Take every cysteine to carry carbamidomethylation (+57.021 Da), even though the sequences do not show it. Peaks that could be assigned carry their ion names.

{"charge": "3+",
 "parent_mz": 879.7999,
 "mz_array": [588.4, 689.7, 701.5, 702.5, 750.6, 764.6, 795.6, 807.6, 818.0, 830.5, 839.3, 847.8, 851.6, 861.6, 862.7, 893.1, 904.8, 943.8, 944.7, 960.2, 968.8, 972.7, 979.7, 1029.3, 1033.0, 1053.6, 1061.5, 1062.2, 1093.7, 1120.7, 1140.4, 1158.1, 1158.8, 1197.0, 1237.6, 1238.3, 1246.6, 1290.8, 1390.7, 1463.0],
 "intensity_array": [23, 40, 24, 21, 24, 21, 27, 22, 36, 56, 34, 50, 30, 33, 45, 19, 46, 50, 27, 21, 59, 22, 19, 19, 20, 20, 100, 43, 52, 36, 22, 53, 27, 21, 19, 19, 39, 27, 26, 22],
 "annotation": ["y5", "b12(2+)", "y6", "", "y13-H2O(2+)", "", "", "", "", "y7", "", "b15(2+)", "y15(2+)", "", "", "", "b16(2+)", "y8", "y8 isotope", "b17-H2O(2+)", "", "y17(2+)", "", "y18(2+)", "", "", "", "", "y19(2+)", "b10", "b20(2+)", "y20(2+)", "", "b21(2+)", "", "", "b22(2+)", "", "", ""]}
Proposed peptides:
1) ANHEQ[+0.9840]IIEAIKEMSVLELNDLVK (0.90)
Molecular formula: C115H193N29O39S
Calculated mass: 2636.3731 Da
Share of listed intensity explained: 50%
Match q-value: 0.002
Source protein: Large ribosomal subunit protein bL12 (rplL, A6QEJ2)
Protein positions: 2-24
Protein's organism: Staphylococcus aureus
Neutral mass: 2636.378 Da

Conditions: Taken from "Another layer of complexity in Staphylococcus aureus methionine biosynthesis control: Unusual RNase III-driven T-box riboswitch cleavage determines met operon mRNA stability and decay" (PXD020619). The sample was taken from Staphylococcus aureus subsp. aureus str. Newman. Recorded for this sample: strain: Newman; material: cells; medium: chemically defined medium without methionine; treatment: methionine addition after methionine deprivation; dose: 10 mM methionine. Digestion was done with trypsin. Fragment m/z values are accurate only to about 0.5.